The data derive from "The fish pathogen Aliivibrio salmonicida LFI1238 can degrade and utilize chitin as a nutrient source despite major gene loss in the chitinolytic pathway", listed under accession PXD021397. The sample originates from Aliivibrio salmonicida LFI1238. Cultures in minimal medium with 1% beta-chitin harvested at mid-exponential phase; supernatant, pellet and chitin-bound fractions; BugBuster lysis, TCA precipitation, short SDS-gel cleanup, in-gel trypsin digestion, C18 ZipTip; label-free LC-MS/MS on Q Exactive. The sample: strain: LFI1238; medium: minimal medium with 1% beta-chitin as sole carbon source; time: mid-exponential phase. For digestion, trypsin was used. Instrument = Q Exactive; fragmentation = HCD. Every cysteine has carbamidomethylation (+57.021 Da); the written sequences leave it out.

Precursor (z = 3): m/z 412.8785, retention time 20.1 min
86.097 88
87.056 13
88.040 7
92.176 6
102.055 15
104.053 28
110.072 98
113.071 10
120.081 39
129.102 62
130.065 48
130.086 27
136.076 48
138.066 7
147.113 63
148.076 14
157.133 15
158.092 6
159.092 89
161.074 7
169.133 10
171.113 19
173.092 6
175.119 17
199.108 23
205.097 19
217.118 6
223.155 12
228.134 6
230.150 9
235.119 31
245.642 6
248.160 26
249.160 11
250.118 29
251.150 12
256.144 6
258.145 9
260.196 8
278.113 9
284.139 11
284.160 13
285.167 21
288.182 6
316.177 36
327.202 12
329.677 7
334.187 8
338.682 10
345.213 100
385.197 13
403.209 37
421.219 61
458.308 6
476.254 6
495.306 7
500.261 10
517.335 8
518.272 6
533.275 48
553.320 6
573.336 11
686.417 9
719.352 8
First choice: HPVSPWGMPTK
P(correct): 0.99
Chemical formula: C57H85N15O14S | Precursor mass error: +1.3 ppm | Bonds covered: 9 of 10 | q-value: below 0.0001 | Measured neutral mass: 1235.614 Da | Order not shown by the fragments: H1-P2
Fragment ions:
  147.11 y1
  248.16 y2
  345.21 y3
  476.25 y4
  533.28 y5
  719.35 y6
  235.12 b2
  334.19 b3
  421.22 b4
  518.27 b5
  129.10 y1-H2O
  130.09 y1-NH3
  230.15 y2-H2O
  327.20 y3-H2O
  316.18 b3-H2O
  403.21 b4-H2O
  500.26 b5-H2O
  171.11 internal PT-CO
  199.11 internal PT
  256.14 internal PW-CO
  284.14 internal PW
  284.16 internal PVS
  104.05 M immonium
  110.07 H immonium
  159.09 W immonium